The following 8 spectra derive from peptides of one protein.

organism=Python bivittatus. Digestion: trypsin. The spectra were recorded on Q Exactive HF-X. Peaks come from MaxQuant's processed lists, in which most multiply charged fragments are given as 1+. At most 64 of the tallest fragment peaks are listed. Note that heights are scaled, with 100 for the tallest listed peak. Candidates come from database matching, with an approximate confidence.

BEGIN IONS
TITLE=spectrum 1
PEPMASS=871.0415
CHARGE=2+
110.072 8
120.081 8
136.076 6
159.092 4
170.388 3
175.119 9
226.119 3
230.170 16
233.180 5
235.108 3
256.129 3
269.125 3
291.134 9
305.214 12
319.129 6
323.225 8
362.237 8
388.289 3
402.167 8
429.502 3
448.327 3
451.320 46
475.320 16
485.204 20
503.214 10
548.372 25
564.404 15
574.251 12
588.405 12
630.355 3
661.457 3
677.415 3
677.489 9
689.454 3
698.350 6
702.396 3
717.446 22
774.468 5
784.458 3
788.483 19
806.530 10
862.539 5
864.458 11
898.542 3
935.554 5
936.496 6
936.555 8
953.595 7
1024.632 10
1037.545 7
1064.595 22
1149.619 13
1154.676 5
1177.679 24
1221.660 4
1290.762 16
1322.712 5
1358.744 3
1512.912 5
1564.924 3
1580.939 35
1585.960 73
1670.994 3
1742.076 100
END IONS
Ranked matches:
1. (tmtpro)-GLLQ(deam)AFELLK(tmtpro) (prob. 0.99)
Fragment matches:
* 120.081 = immonium F
* 305.214 = tag ion
* 362.237 = b_1
* 451.320 = y_1
* 475.320 = b_2
* 564.404 = y_2
* 588.405 = b_3
* 677.489 = y_3
* 689.454 = a_4
* 717.446 = b_4
* 788.483 = b_5
* 806.530 = y_4
* 935.554 = b_6
* 953.595 = y_5
* 1024.632 = y_6
* 1064.595 = b_7
* 1177.679 = b_8
* 1290.762 = b_9

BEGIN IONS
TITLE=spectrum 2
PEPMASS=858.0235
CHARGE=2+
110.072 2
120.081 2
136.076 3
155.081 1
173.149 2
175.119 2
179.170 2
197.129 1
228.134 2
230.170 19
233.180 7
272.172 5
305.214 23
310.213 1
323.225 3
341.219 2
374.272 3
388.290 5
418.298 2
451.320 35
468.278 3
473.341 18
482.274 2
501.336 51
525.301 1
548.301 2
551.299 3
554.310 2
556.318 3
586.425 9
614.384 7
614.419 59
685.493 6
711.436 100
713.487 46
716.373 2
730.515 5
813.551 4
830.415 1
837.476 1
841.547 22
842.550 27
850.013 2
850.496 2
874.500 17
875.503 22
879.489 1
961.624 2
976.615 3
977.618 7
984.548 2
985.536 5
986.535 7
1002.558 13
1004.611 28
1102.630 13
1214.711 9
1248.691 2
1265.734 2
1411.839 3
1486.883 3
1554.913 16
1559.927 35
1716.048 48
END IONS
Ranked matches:
1. (tmtpro)-PVLVQYPYK(tmtpro) (prob. 0.99)
Fragment matches:
* 136.076 = immonium Y
* 228.134 = internal VQ
* 305.214 = tag ion
* 341.219 = internal LVQ
* 374.272 = a_1
* 451.320 = y_1
* 473.341 = a_2
* 501.336 = b_2
* 586.425 = a_3
* 614.384 = y_2
* 614.419 = b_3
* 685.493 = a_4
* 711.436 = y_3
* 713.487 = b_4
* 813.551 = a_5
* 841.547 = b_5
* 874.500 = y_4
* 976.615 = a_6
* 985.536 = y_5-NH3
* 1002.558 = y_5
* 1004.611 = b_6
* 1214.711 = y_7

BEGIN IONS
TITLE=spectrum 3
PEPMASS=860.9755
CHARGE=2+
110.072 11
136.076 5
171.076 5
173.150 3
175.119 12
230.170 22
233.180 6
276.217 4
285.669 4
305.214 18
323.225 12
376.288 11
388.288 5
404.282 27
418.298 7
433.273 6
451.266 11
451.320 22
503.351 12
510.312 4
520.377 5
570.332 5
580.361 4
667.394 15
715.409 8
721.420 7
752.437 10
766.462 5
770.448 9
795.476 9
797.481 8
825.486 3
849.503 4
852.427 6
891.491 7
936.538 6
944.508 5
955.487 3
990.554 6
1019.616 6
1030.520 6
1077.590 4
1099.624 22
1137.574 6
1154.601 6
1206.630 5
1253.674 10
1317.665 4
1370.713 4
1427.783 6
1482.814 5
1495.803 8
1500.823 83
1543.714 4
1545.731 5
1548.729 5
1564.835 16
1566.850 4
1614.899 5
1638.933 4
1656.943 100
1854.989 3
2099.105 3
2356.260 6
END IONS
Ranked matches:
1. (tmtpro)-VVW(diox)SM(ox)VSEK(tmtpro) (prob. 0.90)
Fragment matches:
* 305.214 = tag ion
* 376.288 = a_1
* 404.282 = b_1
* 451.320 = y_1
* 503.351 = b_2
* 580.361 = y_2
* 667.394 = y_3
* 721.420 = b_3
* 766.462 = y_4
* 849.503 = y_5-CH4SO
* 891.491 = b_5-CH4SO
* 936.538 = y_6-CH4SO
* 955.487 = b_5
* 990.554 = b_6-CH4SO
* 1077.590 = b_7-CH4SO
* 1154.601 = y_7-CH4SO
* 1206.630 = b_8-CH4SO
* 1253.674 = y_8-CH4SO
* 1317.665 = y_8

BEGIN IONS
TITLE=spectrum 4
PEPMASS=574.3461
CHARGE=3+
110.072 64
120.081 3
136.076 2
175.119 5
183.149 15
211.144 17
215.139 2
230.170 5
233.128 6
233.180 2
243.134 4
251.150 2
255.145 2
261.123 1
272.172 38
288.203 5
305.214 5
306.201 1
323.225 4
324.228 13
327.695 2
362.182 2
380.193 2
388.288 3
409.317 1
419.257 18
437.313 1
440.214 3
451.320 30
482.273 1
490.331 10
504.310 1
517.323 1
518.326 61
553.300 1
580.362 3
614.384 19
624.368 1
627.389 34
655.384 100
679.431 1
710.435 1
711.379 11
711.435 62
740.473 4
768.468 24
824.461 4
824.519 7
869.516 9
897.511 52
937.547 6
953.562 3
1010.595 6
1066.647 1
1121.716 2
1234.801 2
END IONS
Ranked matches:
1. (tmtpro)-NVHLELPYK(tmtpro) (prob. 0.99)
Fragment matches:
* 110.072 = immonium H
* 136.076 = immonium Y
* 183.149 = internal LP-CO
* 211.144 = internal LP
* 215.139 = internal LE-CO
* 233.128 = internal PY-CO
* 243.134 = internal LE
* 251.150 = internal HL
* 261.123 = internal PY
* 305.214 = tag ion
* 362.182 = internal HLE-H2O
* 380.193 = internal HLE
* 419.257 = b_1
* 451.320 = y_1
* 490.331 = a_2
* 518.326 = b_2
* 614.384 = y_2
* 627.389 = a_3
* 655.384 = b_3
* 711.435 = y_3
* 740.473 = a_4
* 768.468 = b_4
* 824.519 = y_4
* 869.516 = a_5
* 897.511 = b_5
* 953.562 = y_5
* 1010.595 = b_6
* 1066.647 = y_6

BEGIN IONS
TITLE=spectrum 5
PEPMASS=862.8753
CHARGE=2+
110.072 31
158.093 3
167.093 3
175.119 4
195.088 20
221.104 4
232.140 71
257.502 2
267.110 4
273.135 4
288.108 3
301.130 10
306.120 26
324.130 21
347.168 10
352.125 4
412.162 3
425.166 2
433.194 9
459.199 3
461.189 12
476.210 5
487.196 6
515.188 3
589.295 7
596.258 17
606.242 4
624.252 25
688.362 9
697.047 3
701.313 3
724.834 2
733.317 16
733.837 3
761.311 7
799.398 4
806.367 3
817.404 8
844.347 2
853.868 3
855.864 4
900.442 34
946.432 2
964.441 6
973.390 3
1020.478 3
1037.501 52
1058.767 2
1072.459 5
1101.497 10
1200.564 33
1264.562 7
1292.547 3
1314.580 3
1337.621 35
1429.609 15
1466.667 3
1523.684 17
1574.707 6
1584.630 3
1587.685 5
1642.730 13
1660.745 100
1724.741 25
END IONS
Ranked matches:
1. HGEHYHM(ox)EVLEDGR (prob. 0.99)
Fragment matches:
* 110.072 = immonium H
* 158.093 = y_1-NH3
* 167.093 = a_2
* 175.119 = y_1
* 195.088 = b_2
* 232.140 = y_2
* 267.110 = internal EH
* 273.135 = internal HY-CO
* 301.130 = internal HY
* 306.120 = b_3-H2O
* 324.130 = b_3
* 347.168 = y_3
* 433.194 = a_4
* 461.189 = b_4
* 476.210 = y_4
* 487.196 = internal GEHY
* 589.295 = y_5
* 596.258 = a_5
* 606.242 = b_5-H2O
* 624.252 = b_5
* 688.362 = y_6
* 701.313 = y_11++
* 733.317 = a_6
* 761.311 = b_6
* 799.398 = y_7-H2O
* 817.404 = y_7
* 844.347 = b_7-CH4SO
* 853.868 = p-H2O++
* 900.442 = y_8-CH4SO
* 946.432 = y_8-H2O
* 964.441 = y_8
* 973.390 = b_8-CH4SO
* 1037.501 = y_9-CH4SO
* 1072.459 = b_9-CH4SO
* 1101.497 = y_9
* 1200.564 = y_10-CH4SO
* 1264.562 = y_10
* 1314.580 = b_11-CH4SO
* 1337.621 = y_11-CH4SO
* 1429.609 = b_12-CH4SO
* 1466.667 = y_12-CH4SO
* 1523.684 = y_13-CH4SO
* 1587.685 = y_13
* 1724.741 = p

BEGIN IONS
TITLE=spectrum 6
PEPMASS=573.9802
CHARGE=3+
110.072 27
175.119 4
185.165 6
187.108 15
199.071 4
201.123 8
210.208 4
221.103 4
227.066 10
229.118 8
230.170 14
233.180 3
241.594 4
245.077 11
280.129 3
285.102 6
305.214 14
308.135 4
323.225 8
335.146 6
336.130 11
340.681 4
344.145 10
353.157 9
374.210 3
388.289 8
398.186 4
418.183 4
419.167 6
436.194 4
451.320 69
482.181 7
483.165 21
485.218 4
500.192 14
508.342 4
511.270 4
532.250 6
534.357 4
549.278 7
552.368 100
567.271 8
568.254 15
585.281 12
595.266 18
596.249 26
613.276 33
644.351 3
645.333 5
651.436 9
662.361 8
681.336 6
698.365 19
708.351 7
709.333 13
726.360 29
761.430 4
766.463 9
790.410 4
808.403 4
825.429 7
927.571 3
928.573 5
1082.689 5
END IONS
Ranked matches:
1. QSHM(ox)LLVEDVTK(tmtpro) (prob. 0.99)
Fragment matches:
* 110.072 = immonium H
* 199.071 = b_2-NH3
* 201.123 = internal VT
* 227.066 = internal ED-H2O
* 229.118 = internal VE
* 241.594 = b_4-H2O++
* 245.077 = internal ED
* 285.102 = internal HM(ox)
* 305.214 = tag ion
* 335.146 = b_3-H2O
* 336.130 = b_3-NH3
* 344.145 = internal VED
* 353.157 = b_3
* 374.210 = internal M(ox)LL
* 398.186 = internal HM(ox)L
* 436.194 = b_4-CH4SO
* 451.320 = y_1
* 482.181 = b_4-H2O
* 483.165 = b_4-NH3
* 485.218 = internal SHM(ox)L
* 500.192 = b_4
* 511.270 = internal HM(ox)LL
* 534.357 = y_2-H2O
* 549.278 = b_5-CH4SO
* 552.368 = y_2
* 585.281 = a_5
* 595.266 = b_5-H2O
* 596.249 = b_5-NH3
* 613.276 = b_5
* 651.436 = y_3
* 662.361 = b_6-CH4SO
* 698.365 = a_6
* 708.351 = b_6-H2O
* 709.333 = b_6-NH3
* 726.360 = b_6
* 761.430 = b_7-CH4SO
* 766.463 = y_4
* 808.403 = b_7-NH3
* 825.429 = b_7

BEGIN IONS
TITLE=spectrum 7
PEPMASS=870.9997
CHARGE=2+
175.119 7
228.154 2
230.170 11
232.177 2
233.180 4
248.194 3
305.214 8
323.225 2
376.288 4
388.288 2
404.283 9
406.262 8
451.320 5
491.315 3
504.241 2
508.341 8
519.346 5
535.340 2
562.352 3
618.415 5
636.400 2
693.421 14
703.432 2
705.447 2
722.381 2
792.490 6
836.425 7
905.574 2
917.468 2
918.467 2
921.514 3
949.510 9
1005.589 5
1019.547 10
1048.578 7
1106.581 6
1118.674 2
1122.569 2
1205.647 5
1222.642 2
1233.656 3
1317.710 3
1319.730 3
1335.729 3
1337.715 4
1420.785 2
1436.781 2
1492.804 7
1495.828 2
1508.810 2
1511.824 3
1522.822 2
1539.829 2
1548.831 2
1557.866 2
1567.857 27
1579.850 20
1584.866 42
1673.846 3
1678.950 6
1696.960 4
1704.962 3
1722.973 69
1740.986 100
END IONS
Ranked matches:
1. (tmtpro)-VSAC(cam)NIVGQGK(tmtpro) (prob. 0.99)
Fragment matches:
* 305.214 = tag ion
* 376.288 = a_1
* 404.283 = b_1
* 451.320 = y_1
* 491.315 = b_2
* 508.341 = y_2
* 562.352 = b_3
* 636.400 = y_3
* 693.421 = y_4
* 722.381 = b_4
* 792.490 = y_5
* 836.425 = b_5
* 905.574 = y_6
* 921.514 = a_6
* 949.510 = b_6
* 1048.578 = b_7
* 1233.656 = b_9
* 1337.715 = y_10
* 1740.986 = p

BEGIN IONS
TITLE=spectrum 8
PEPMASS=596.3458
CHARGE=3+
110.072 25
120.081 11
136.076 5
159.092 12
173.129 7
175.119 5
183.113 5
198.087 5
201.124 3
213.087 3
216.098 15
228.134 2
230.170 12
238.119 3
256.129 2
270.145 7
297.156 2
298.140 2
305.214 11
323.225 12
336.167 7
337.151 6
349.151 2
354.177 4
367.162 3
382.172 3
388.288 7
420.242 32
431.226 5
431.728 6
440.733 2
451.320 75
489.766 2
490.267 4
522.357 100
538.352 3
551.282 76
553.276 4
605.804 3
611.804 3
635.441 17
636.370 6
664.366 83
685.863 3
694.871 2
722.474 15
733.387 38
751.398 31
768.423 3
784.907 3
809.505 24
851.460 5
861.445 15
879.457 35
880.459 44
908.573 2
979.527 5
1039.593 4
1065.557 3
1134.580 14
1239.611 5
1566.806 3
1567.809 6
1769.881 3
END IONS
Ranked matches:
1. (tmtpro)-N(deam)MISQVSSLAK(tmtpro) (prob. 0.99)
Fragment matches:
* 173.129 = internal IS-CO
* 183.113 = internal IS-H2O
* 198.087 = internal SQ-H2O
* 201.124 = internal IS
* 216.098 = internal SQ
* 228.134 = internal QV
* 305.214 = tag ion
* 420.242 = b_1
* 451.320 = y_1
* 522.357 = y_2
* 551.282 = b_2
* 635.441 = y_3
* 636.370 = a_3
* 664.366 = b_3
* 722.474 = y_4
* 733.387 = b_4-H2O
* 751.398 = b_4
* 809.505 = y_5
* 851.460 = a_5
* 861.445 = b_5-H2O
* 879.457 = b_5
* 908.573 = y_6
* 1065.557 = b_7
* 1134.580 = b_8-H2O

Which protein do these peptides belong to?
Titin (TTN, A0A9F5I8Y1).